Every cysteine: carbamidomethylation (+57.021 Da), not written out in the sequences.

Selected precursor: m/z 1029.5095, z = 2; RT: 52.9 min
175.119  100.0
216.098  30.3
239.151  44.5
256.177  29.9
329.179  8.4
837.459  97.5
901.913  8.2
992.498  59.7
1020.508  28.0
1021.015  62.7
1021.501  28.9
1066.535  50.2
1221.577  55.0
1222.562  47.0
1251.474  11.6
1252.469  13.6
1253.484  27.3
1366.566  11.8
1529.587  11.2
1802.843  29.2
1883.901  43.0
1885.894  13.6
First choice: VRPAVAQDGGDITFHGFDR
Certainty: 0.60
Observed mass: 2057.004 Da
Ion assignments:
175.119	y1
837.459	b8
1021.015	precursor-NH3 2+
992.498	y8
1221.577	y11
1066.535	b11
239.151	b2-NH3
1883.901	b18
256.177	b2
1802.843	y17
1020.508	precursor-H2O 2+
901.913	y17 2+

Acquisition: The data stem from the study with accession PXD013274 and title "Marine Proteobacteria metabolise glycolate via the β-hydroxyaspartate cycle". The sample derives from Paracoccus denitrificans PD1222. Experimental condition: strain: PD1222; material: cells; time: mid-exponential phase; extract: SDS lysate, tryptic peptides (SP3). Cleavage enzyme: trypsin. Acquired on Q Exactive.